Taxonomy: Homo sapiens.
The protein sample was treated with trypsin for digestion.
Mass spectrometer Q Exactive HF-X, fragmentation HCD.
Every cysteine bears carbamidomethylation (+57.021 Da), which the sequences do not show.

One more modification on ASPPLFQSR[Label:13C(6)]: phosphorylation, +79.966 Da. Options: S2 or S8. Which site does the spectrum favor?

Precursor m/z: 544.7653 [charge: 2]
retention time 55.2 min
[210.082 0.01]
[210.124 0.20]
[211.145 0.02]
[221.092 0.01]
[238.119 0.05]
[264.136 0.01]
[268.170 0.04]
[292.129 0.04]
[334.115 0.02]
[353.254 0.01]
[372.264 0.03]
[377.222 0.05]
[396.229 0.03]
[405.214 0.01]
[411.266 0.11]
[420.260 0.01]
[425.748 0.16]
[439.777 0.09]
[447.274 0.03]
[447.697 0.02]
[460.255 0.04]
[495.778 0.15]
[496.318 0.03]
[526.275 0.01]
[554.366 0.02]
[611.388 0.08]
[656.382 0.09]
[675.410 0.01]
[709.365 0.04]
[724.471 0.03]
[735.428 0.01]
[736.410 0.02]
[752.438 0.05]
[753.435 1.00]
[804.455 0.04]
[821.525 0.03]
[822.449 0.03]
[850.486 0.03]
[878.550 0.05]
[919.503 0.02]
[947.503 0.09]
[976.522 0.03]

It sits on S2: AS[Phospho]PPLFQSR[Label:13C(6)]. Modification at S2 explains y7(2+) at 425.748, y5 at 656.382 and y6 at 753.435; modification at S8 does not.

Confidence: 0.99
Annotation: 753.435 = y6, 425.748 = y7(2+), 495.778 = precursor-H3PO4(2+), 656.382 = y5, 377.222 = y6(2+), 238.119 = b3-H3PO4, 460.255 = y8-H3PO4(2+), 268.170 = y2, 850.486 = y7, 396.229 = y3, 736.410 = y6-NH3, 211.145 = PL internal, 919.503 = y8-H3PO4, 526.275 = y4-NH3, 735.428 = y6-H2O